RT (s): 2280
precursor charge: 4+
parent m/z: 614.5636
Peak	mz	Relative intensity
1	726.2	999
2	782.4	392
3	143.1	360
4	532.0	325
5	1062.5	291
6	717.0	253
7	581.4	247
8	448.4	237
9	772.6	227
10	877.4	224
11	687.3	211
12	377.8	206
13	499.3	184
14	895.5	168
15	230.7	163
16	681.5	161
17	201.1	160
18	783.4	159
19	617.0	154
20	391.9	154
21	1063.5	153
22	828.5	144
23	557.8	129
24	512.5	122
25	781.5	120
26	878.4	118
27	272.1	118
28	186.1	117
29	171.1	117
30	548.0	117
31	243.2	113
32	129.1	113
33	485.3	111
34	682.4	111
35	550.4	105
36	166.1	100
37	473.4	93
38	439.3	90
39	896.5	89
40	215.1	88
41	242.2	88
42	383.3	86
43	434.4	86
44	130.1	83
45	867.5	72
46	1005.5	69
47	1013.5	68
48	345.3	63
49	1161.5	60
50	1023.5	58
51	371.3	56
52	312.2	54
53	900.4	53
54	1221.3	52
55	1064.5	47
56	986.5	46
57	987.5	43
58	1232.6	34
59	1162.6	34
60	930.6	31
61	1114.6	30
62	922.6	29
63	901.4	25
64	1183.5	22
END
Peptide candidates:
#1 SRTPGPWLQAEAVGQSSDDIKGR: 99%
Explained intensity: 59%
Bonds covered: 13 of 22
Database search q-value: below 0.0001
Species: Homo sapiens
Order not fixed by the main ion series: S1-T3, P4-G5, S16-D19, I20-R23
Peak labels: 473.4 y4, 877.4 y8, 1062.5 y10, 532.0 y10²⁺, 1161.5 y11, 581.4 y11²⁺, 1232.6 y12, 617.0 y12²⁺, 681.5 y13²⁺, 930.6 y17²⁺, 345.3 b3, 499.3 b5, 782.4 b7, 391.9 b7²⁺, 895.5 b8, 448.4 b8²⁺, 1023.5 b9, 512.5 b9²⁺, 548.0 b10²⁺, 726.2 b14²⁺, 215.1 y2-NH3, 828.5 y16-H2O²⁺, 867.5 a8, 439.3 y8²⁺ or b8-H2O²⁺, 717.0 y14²⁺ or b14-H2O²⁺, 783.4 b7 M+1, 896.5 b8 M+1, 1063.5 y10 M+1, 1162.6 y11 M+1

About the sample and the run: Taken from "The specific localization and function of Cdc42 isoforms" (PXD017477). Species sampled: Homo sapiens. The sample: strain: HEK; material: cell lysate; extract: GFP-Trap immunoprecipitation, on-bead trypsin/LysC digest; time: 2 days after transfection. Protease: trypsin. Instrument: Orbitrap Fusion (fragmentation by HCD). MS2 resolution: low (0.5 m/z tolerance).